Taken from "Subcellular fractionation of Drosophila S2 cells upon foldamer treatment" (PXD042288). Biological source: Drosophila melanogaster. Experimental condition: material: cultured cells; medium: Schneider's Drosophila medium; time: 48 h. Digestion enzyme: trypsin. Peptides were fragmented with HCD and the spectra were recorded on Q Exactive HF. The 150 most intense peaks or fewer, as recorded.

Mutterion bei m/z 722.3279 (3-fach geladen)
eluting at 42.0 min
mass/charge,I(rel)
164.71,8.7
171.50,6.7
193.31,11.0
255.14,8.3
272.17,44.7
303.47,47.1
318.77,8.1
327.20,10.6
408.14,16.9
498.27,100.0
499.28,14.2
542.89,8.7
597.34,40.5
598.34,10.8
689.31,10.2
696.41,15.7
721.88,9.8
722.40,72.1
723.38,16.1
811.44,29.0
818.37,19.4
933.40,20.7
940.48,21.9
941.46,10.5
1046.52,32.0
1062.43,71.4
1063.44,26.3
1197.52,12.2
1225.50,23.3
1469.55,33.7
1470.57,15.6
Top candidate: DRSQTTEDEYEDVVPEPR (prob. 99%)
PTMs: none
Calculated monoisotopic mass: 2163.9556 Da
Bond coverage: 10 of 17
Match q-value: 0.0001
Annotation:
y4	498.27
b9	1062.43
y2	272.17
y5	597.34
b12	1469.55
y7	811.44
b9 M+1	1063.44
b10	1225.50
y8	940.48
b8	933.40
b7	818.37
DEY internal	408.14
y6	696.41
y4 M+1	499.28
y5 M+1	598.34
b6	689.31
y2-NH3	255.14